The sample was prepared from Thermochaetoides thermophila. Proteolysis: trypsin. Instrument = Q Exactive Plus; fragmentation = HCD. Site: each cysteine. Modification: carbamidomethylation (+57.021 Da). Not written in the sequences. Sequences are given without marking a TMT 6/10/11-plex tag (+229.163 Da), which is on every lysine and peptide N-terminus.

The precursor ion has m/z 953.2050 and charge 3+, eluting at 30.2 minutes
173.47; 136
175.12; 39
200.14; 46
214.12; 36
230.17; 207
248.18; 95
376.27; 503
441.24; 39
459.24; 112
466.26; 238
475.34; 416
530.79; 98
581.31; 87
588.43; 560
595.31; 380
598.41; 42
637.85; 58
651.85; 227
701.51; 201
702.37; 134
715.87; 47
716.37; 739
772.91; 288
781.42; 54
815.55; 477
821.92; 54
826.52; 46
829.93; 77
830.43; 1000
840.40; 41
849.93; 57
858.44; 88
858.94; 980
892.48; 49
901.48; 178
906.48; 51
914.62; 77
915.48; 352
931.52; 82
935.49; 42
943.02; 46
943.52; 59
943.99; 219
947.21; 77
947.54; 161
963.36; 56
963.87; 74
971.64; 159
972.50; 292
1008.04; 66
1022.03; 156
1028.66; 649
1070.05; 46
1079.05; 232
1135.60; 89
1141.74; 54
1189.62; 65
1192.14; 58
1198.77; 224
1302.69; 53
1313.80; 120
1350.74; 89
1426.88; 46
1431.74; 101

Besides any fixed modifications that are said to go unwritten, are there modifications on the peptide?
No reportable modification.

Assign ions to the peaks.
376.27 (y1 +K) | 475.34 (y2 +V) | 588.43 (y3 +L) | 701.51 (y4 +I) | 815.55 (y5 +N) | 914.62 (y6 +V) | 971.64 (y7 +G) | 1028.66 (y8 +G) | 1141.74 (y9 +I) | 1198.77 (y10 +G) | 1313.80 (y11 +D) | 1426.88 (y12 +L) | 459.24 (b2 +ND) | 931.52 (b4 +KD) | 466.26 (b4++) | 530.79 (b5++ +E) | 1189.62 (b6 +E) | 595.31 (b6++) | 1302.69 (b7 +I) | 651.85 (b7++) | 1431.74 (b8 +E) | 716.37 (b8++) | 772.91 (b9++ +L) | 830.43 (b10++ +D) | 858.94 (b11++ +G) | 915.48 (b12++ +I) | 943.99 (b13++ +G) | 972.50 (b14++ +G) | 1022.03 (b15++ +V) | 1079.05 (b16++ +N) | 1135.60 (b17++ +I) | 1192.14 (b18++ +L) | 821.92 (b10-NH3++) | 849.93 (b11-H2O++) | 906.48 (b12-H2O++) | 1070.05 (b16-H2O++) | 947.21 (prec-H2O+++) | 947.54 (prec-NH3+++) | 214.12 (int VN) | 230.17 (whole tag)

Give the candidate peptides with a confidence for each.
1. NDKDEEIELDGIGGVNILVK, high, 99%